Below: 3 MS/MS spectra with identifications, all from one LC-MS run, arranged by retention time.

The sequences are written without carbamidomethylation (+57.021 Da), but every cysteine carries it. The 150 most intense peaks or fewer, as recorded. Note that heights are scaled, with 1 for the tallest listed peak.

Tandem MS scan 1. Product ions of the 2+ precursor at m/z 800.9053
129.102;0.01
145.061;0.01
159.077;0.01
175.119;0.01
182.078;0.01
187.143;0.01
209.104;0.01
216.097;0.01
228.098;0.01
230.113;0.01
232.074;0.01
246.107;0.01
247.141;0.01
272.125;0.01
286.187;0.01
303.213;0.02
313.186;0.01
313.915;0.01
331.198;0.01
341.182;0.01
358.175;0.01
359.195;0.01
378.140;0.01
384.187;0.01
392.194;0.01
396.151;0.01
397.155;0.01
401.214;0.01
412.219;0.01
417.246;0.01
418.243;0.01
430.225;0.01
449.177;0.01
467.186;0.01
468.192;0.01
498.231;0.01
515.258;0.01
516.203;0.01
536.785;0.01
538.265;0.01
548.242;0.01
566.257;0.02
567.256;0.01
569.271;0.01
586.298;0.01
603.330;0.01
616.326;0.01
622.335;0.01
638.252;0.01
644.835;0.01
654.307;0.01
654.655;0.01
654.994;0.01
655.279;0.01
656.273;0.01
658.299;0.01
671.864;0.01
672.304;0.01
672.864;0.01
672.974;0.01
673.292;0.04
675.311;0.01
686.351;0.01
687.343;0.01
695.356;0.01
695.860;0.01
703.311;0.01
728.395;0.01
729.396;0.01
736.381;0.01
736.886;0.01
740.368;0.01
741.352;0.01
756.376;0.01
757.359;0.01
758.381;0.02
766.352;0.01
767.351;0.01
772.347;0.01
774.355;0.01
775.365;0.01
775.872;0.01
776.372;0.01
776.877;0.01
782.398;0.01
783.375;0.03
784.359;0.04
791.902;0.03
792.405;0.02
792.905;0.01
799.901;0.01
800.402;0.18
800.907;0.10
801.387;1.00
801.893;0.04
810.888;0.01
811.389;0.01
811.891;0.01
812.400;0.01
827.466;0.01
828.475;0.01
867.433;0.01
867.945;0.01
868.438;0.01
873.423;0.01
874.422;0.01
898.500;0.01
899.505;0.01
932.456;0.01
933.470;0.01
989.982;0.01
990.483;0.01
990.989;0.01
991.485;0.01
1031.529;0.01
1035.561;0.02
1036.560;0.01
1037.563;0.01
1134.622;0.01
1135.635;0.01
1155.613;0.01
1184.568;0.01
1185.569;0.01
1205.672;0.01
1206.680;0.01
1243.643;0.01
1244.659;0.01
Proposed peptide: EEHAVHAVPVDLER
ID confidence: 0.99
Bonds covered: 10 of 13 | Neutral mass: 1599.796 Da
Peak identities: 175.119 = y1 | 417.246 = y3 | 728.395 = y6 | 827.466 = y7 | 898.500 = y8 | 1035.561 = y9 | 1134.622 = y10 | 1205.672 = y11 | 603.330 = y11^2 | 671.864 = y12^2 | 736.381 = y13^2 | 396.151 = b3 | 467.186 = b4 | 566.257 = b5 | 703.311 = b6 | 774.355 = b7 | 873.423 = b8 | 1184.568 = b11 | 378.140 = b3-H2O | 449.177 = b4-H2O | 548.242 = b5-H2O | 538.265 = a5 | 791.902 = precursor-H2O^2 | 800.907 = precursor^2 | 397.155 = b3 isotope | 468.192 = b4 isotope | 567.256 = b5 isotope | 729.396 = y6 isotope | 736.886 = y13^2 isotope | 792.405 = precursor-H2O^2 isotope | 792.905 = precursor-H2O^2 2nd isotope | 828.475 = y7 isotope | 874.422 = b8 isotope | 899.505 = y8 isotope | 1036.560 = y9 isotope | 1037.563 = y9 2nd isotope | 1135.635 = y10 isotope | 1185.569 = b11 isotope | 1206.680 = y11 isotope

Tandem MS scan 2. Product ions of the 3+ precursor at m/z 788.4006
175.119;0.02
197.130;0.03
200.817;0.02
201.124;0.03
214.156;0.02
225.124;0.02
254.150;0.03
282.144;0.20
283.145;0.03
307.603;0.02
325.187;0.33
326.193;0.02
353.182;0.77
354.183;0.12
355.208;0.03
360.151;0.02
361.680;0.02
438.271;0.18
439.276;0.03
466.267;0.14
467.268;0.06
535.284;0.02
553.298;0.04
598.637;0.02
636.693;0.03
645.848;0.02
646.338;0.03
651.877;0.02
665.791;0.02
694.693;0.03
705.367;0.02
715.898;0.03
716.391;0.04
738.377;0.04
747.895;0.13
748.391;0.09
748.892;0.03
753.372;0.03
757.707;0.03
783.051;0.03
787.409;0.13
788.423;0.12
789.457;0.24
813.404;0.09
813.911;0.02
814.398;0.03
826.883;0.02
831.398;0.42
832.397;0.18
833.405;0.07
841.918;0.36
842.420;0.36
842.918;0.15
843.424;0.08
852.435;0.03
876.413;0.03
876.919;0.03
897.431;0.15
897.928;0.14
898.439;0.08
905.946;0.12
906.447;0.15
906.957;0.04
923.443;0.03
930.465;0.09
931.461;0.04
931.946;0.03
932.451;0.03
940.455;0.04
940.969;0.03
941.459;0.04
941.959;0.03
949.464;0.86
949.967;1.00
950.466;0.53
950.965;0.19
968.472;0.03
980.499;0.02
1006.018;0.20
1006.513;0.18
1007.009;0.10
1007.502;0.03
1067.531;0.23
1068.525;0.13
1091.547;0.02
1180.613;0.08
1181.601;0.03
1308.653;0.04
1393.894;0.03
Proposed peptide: (pyro)-QIGAISQGMSVQLHVPYSEHAK
ID confidence: 0.99
Bonds covered: 14 of 21 | Neutral mass: 2362.180 Da
Peak identities: 355.208 = y3 | 831.398 = y7 | 930.465 = y8 | 1067.531 = y9 | 1180.613 = y10 | 1308.653 = y11 | 747.895 = y13^2 | 813.404 = y14^2 | 841.918 = y15^2 | 905.946 = y16^2 | 949.464 = y17^2 | 1006.018 = y18^2 | 225.124 = b2 | 282.144 = b3 | 353.182 = b4 | 466.267 = b5 | 553.298 = b6 | 738.377 = b8 | 201.124 = y2-NH3 | 897.431 = y16-NH3^2 | 535.284 = b6-H2O | 931.946 = b18-NH3^2 | 197.130 = a2 | 254.150 = a3 | 325.187 = a4 | 438.271 = a5 | 326.193 = a4 isotope | 354.183 = b4 isotope | 439.276 = a5 isotope | 467.268 = b5 isotope | 748.391 = y13^2 isotope | 748.892 = y13^2 2nd isotope | 813.911 = y14^2 isotope | 832.397 = y7 isotope | 833.405 = y7 2nd isotope | 842.420 = y15^2 isotope | 842.918 = y15^2 2nd isotope | 843.424 = y15^2 3rd isotope | 897.928 = y16-NH3^2 isotope | 906.447 = y16^2 isotope | 931.461 = y8 isotope | 932.451 = b18-NH3^2 isotope | 949.967 = y17^2 isotope | 950.466 = y17^2 2nd isotope | 950.965 = y17^2 3rd isotope | 1006.513 = y18^2 isotope | 1007.009 = y18^2 2nd isotope | 1007.502 = y18^2 3rd isotope | 1068.525 = y9 isotope

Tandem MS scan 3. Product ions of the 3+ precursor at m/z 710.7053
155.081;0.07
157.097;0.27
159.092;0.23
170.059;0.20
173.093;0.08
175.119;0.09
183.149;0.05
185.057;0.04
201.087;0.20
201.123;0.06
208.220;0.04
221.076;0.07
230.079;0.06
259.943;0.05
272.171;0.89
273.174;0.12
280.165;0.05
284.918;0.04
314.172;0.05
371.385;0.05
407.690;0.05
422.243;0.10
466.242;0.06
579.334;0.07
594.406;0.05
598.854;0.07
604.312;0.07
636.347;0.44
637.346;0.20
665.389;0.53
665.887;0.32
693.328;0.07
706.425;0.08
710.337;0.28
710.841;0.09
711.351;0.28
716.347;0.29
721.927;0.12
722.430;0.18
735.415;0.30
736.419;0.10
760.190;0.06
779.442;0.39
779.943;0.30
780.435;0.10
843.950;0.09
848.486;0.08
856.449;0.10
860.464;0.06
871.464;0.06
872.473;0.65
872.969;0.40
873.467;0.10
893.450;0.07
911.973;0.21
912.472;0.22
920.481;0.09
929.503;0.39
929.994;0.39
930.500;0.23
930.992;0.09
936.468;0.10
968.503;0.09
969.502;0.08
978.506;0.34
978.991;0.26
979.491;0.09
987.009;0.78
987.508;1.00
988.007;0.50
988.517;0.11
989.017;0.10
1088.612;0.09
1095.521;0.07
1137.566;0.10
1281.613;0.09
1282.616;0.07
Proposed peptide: GVDNGEDIPRDLLVGIYQR selected as M+1
ID confidence: 0.90
Bonds covered: 11 of 18 | Neutral mass: 2129.094 Da (M+1 peak)
Peak identities: 175.119 = y1 | 466.242 = y3 | 636.347 = y5 | 735.415 = y6 | 665.389 = y11^2 | 721.927 = y12^2 | 779.442 = y13^2 | 872.473 = y15^2 | 929.503 = y16^2 | 987.009 = y17^2 | 157.097 = b2 | 1281.613 = b12 | 920.481 = y16-H2O^2 | 978.506 = y17-NH3^2 | 230.079 = int DN | 637.346 = y5 isotope | 665.887 = y11^2 isotope | 722.430 = y12^2 isotope | 736.419 = y6 isotope | 779.943 = y13^2 isotope | 872.969 = y15^2 isotope | 873.467 = y15^2 2nd isotope | 987.508 = y17^2 isotope | 988.007 = y17^2 2nd isotope | 988.517 = y17^2 3rd isotope | 1282.616 = b12 isotope

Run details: The sample was prepared from Homo sapiens. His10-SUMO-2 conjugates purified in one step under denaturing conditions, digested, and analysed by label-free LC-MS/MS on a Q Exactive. The sample: strain: U2OS; extract: His10-SUMO-2 conjugate purification (denaturing). The protease used was trypsin. The fragments were produced by HCD.